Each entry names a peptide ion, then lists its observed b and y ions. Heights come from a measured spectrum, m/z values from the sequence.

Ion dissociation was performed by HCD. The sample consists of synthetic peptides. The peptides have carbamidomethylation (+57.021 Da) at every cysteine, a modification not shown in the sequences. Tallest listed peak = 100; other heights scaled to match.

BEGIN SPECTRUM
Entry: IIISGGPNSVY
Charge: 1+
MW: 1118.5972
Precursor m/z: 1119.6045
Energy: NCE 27
mass | rel_int | assignment
227.175 | 19 | b2+
340.259 | 8 | b3+
427.292 | 7 | b4+
484.313 | 3 | b5+
541.334 | 22 | b6+
579.277 | 100 | y5+
636.299 | 32 | y6+
638.387 | 4 | b7+
693.320 | 27 | y7+
752.430 | 25 | b8+
780.352 | 41 | y8+
839.462 | 45 | b9+
893.436 | 33 | y9+
938.531 | 35 | b10+
1006.520 | 1 | y10+
END SPECTRUM

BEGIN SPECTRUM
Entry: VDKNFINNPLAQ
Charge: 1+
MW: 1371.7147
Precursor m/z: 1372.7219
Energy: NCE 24
mass | rel_int | assignment
428.250 | 12 | y4+
457.241 | 1 | b4+
542.293 | 5 | y5+
604.309 | 3 | b5+
656.336 | 11 | y6+
717.393 | 13 | b6+
769.420 | 5 | y7+
831.436 | 17 | b7+
916.489 | 7 | y8+
945.479 | 65 | b8+
1030.532 | 5 | y9+
1042.532 | 4 | b9+
1155.616 | 28 | b10+
1158.627 | 13 | y10+
1226.653 | 100 | b11+
1273.654 | 1 | y11+
END SPECTRUM

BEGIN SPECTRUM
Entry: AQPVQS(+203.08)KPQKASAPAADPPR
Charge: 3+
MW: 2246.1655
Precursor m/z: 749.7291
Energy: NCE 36
mass | rel_int | assignment
175.119 | 9 | y1+
200.103 | 14 | b2+
297.156 | 2 | b3+
362.193 | 2 | y7++
369.224 | 100 | y3+
396.224 | 2 | b4+
653.349 | 3 | y13++
717.397 | 2 | y14++
723.378 | 8 | y7+
794.416 | 2 | y8+
881.448 | 4 | y9+
882.468 | 1 | b16++
952.485 | 4 | y10+
1080.580 | 1 | y11+
1305.691 | 16 | y13+
END SPECTRUM

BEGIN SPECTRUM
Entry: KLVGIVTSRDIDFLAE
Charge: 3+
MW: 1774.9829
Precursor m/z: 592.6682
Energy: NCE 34
mass | rel_int | assignment
148.060 | 100 | y1+
219.098 | 64 | y2+
242.186 | 6 | b2+
332.182 | 1 | y3+
341.255 | 7 | b3+
398.276 | 2 | b4+
511.360 | 8 | b5+
535.322 | 5 | b10++
591.864 | 5 | b11++
610.429 | 3 | b6+
649.377 | 71 | b12++
722.912 | 66 | b13++
779.454 | 23 | b14++
814.972 | 7 | b15++
1297.747 | 2 | b12+
END SPECTRUM

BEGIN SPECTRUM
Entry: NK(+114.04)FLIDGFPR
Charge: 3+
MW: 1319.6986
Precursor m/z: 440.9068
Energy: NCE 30
mass | rel_int | assignment
175.119 | 7 | y1+
210.124 | 3 | y3++
238.634 | 2 | y4++
272.172 | 30 | y2+
357.188 | 15 | b2+
419.240 | 7 | y3+
476.262 | 65 | y4+
504.257 | 18 | b3+
591.289 | 100 | y5+
617.341 | 42 | b4+
704.373 | 17 | y6+
817.457 | 3 | y7+
END SPECTRUM

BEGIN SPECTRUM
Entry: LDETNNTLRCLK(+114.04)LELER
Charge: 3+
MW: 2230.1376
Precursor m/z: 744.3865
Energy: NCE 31
mass | rel_int | assignment
175.119 | 12 | y1+
229.118 | 39 | b2+
358.161 | 12 | b3+
417.246 | 8 | y3+
451.259 | 5 | y6++
459.209 | 4 | b4+
529.267 | 2 | b9++
546.288 | 14 | y4+
659.372 | 32 | y5+
665.867 | 17 | y9++
722.409 | 18 | y10++
772.932 | 27 | y11++
829.954 | 38 | y12++
886.975 | 63 | y13++
901.510 | 15 | y6+
937.499 | 78 | y14++
1002.021 | 99 | y15++
1014.594 | 3 | y7+
1059.534 | 100 | y16++
1174.625 | 5 | y8+
1330.642 | 4 | b11+
END SPECTRUM

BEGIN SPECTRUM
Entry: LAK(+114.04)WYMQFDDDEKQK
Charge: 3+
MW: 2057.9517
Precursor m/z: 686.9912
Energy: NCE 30
mass | rel_int | assignment
147.113 | 17 | y1+
185.128 | 35 | b2+
275.171 | 14 | y2+
324.172 | 6 | y5++
381.685 | 9 | y6++
403.266 | 24 | y3+
427.266 | 68 | b3+
439.199 | 8 | y7++
454.228 | 8 | b6++
512.733 | 26 | y8++
518.258 | 3 | b7++
532.309 | 24 | y4+
576.762 | 12 | y9++
613.346 | 21 | b4+
642.282 | 26 | y10++
647.336 | 26 | y5+
649.305 | 11 | b9++
723.814 | 31 | y11++
762.363 | 43 | y6+
776.409 | 51 | b5+
816.854 | 44 | y12++
877.390 | 87 | y7+
907.449 | 30 | b6+
937.923 | 48 | y13++
973.441 | 29 | y14++
1024.458 | 100 | y8+
1035.508 | 10 | b7+
1152.517 | 27 | y9+
1283.557 | 19 | y10+
1446.621 | 12 | y11+
1632.700 | 4 | y12+
END SPECTRUM

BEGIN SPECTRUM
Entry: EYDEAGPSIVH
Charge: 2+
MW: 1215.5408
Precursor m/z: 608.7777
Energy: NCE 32
mass | rel_int | assignment
156.077 | 47 | y1+
255.145 | 52 | y2+
276.661 | 5 | y5++
293.113 | 9 | b2+
305.171 | 5 | y6++
368.229 | 8 | y3+
408.140 | 10 | b3+
455.261 | 10 | y4+
537.183 | 3 | b4+
552.314 | 34 | y5+
609.336 | 100 | y6+
680.373 | 51 | y7+
809.415 | 14 | y8+
924.442 | 38 | y9+
1087.505 | 2 | y10+
END SPECTRUM

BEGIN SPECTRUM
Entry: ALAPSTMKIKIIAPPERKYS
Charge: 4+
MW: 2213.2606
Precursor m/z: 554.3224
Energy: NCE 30
mass | rel_int | assignment
106.050 | 1 | y1+
185.128 | 32 | b2+
256.166 | 8 | b3+
390.206 | 1 | y6++
438.732 | 29 | y7++
474.251 | 7 | y8++
530.793 | 3 | y9++
553.309 | 1 | y4+
554.660 | 100 | b16+++
577.852 | 5 | b11++
587.335 | 3 | y10++
592.346 | 3 | y15+++
621.357 | 10 | y16+++
651.382 | 2 | y11++
653.708 | 40 | y17+++
677.387 | 22 | y18+++
771.972 | 2 | y13++
779.405 | 8 | y6+
837.492 | 1 | y14++
876.457 | 23 | y7+
888.016 | 2 | y15++
931.532 | 4 | y16++
947.495 | 7 | y8+
1060.579 | 2 | y9+
1154.697 | 2 | b11+
END SPECTRUM

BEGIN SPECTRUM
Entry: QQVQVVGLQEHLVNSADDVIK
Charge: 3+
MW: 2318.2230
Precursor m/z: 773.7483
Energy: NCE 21
mass | rel_int | assignment
257.124 | 16 | b2+
356.193 | 11 | b3+
660.356 | 5 | y6+
734.376 | 16 | y13++
790.918 | 5 | y14++
819.428 | 100 | y15++
861.431 | 11 | y8+
868.963 | 100 | y16++
918.497 | 42 | y17++
960.500 | 11 | y9+
982.526 | 42 | y18++
1032.060 | 37 | y19++
END SPECTRUM

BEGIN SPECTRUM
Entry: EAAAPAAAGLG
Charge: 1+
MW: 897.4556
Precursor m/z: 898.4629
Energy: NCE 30
mass | rel_int | assignment
201.087 | 10 | b2+
272.124 | 24 | b3+
317.182 | 8 | y4+
343.161 | 19 | b4+
440.214 | 29 | b5+
511.251 | 41 | b6+
556.309 | 100 | y7+
582.288 | 56 | b7+
653.325 | 17 | b8+
710.347 | 22 | b9+
END SPECTRUM

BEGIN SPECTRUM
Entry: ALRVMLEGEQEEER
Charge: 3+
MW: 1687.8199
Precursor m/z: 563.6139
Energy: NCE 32
mass | rel_int | assignment
175.119 | 37 | y1+
185.128 | 4 | b2+
286.173 | 6 | b5++
304.162 | 51 | y2+
341.230 | 19 | b3+
342.715 | 2 | b6++
345.656 | 7 | y5++
407.236 | 1 | b7++
433.204 | 54 | y3+
435.747 | 2 | b8++
440.298 | 15 | b4+
562.247 | 96 | y4+
564.298 | 6 | b10++
571.338 | 100 | b5+
684.423 | 91 | b6+
690.305 | 97 | y5+
752.857 | 8 | y12++
813.465 | 83 | b7+
819.348 | 20 | y6+
870.487 | 61 | b8+
876.369 | 84 | y7+
999.529 | 32 | b9+
1005.412 | 23 | y8+
1118.496 | 5 | y9+
1127.588 | 4 | b10+
END SPECTRUM

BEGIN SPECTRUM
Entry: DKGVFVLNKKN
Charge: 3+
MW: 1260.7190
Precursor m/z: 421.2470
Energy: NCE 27
mass | rel_int | assignment
133.061 | 12 | y1+
244.129 | 16 | b2+
252.150 | 6 | y4++
261.156 | 28 | y2+
308.692 | 27 | y5++
358.227 | 11 | y6++
389.251 | 22 | y3+
400.219 | 26 | b4+
431.761 | 29 | y7++
481.295 | 6 | y8++
501.293 | 19 | b9++
503.294 | 89 | y4+
509.806 | 94 | y9++
547.287 | 100 | b5+
565.340 | 8 | b10++
573.853 | 21 | y10++
616.378 | 93 | y5+
646.356 | 57 | b6+
715.446 | 16 | y6+
862.515 | 7 | y7+
END SPECTRUM